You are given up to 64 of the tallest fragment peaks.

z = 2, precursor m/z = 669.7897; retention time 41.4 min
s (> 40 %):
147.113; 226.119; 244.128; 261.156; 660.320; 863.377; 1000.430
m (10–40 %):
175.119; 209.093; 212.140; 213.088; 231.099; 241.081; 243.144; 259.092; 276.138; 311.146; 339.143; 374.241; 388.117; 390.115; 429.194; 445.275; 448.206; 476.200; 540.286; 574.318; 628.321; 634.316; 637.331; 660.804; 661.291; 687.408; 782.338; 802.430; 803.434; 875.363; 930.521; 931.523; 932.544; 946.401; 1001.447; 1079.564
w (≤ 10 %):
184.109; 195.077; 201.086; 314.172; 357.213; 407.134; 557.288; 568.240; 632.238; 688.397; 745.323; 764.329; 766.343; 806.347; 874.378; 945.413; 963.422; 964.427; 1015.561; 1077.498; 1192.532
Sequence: SGGHHGGDWSWR
How sure: strong
Mass error: -0.1 ppm
Matched intensity: 19%
Backbone bonds with an ion: 5 of 11
Protein's organism: Rattus norvegicus
Stretches of unproven order: S1-H4, G7-D8, W9-W11
Ion assignments:
- y1, 175.119
- a4, 311.146
- b4, 339.143
- a5, 448.206
- b5, 476.200
- y4, 634.316
- y6, 806.347
- y7, 863.377
- y8, 1000.430
Likely interfering peptide: EEM[+15.9949]KDIEALNK, 2+, precursor 668.32. Ions: y1 147.113, b2 259.092, y2 261.156, y3 374.241, y4 445.275, y5 574.318, y6 687.408, y7 802.430, y8 930.521

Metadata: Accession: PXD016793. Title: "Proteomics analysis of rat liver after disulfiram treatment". Sample: Rattus norvegicus. Conditions of this sample: strain: Sprague-Dawley; material: liver; treatment: none (standard diet alone); dose: 0 mg/kg body weight; medium: standard diet; time: 12 weeks. Digestion protease: trypsin. Mass spectrometer Q Exactive, fragmentation HCD.